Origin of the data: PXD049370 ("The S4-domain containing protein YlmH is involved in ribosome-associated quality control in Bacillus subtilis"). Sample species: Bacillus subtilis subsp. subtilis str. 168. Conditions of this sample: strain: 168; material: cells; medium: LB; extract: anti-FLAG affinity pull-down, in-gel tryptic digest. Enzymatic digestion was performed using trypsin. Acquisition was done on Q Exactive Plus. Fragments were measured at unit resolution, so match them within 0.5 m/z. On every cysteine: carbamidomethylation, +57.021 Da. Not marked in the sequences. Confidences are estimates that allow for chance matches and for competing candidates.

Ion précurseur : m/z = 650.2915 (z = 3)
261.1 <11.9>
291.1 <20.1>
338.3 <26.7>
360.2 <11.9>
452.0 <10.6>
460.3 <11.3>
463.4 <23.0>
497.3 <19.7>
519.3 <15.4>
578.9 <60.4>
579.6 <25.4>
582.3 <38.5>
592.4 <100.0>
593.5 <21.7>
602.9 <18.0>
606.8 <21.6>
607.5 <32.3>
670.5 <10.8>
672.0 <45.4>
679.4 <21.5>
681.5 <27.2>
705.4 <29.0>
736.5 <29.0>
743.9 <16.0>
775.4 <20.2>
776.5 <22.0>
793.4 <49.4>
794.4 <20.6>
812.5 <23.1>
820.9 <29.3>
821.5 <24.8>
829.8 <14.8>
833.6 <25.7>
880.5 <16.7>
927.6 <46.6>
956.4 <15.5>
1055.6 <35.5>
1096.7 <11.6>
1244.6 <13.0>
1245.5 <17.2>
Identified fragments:
- y3 +SGK, 291.1
- y5 +TA, 463.4
- y6 +E, 592.4
- y7 +I, 705.4
- y8 +Q, 833.6
- y9++ +C, 497.3
- y10++ +Y, 578.9
- y12++ +GE, 672.0
- y13++ +E, 736.5
- b5, 607.5
- b7 +GE, 793.4
- b8 +Y, 956.4
- b10 +CQ, 1244.6
- b11++ +I, 679.4
- b12++ +E, 743.9
- b14++ +TA, 829.8
- b2-NH3, 261.1
- b4-H2O, 460.3
- b7-H2O, 775.4
- b7-NH3, 776.5
- b11-H2O++, 670.5
- b14-H2O++, 820.9
- y6 13C, 593.5
Plausible peptides:
  YNSIEGEYCQIETASGK, probability 99%
Modified residues: only the fixed ones | Intensity explained: 62% | Backbone bonds with an ion: 9 of 16 | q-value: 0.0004 | Protein: Putative aminopeptidase YhfE (yhfE, O07603) | Protein positions: 95-111 | Measured neutral mass: 1947.853 Da | Order not shown by the fragments: Y1-I4, G6-E7, T13-A14, S15-K17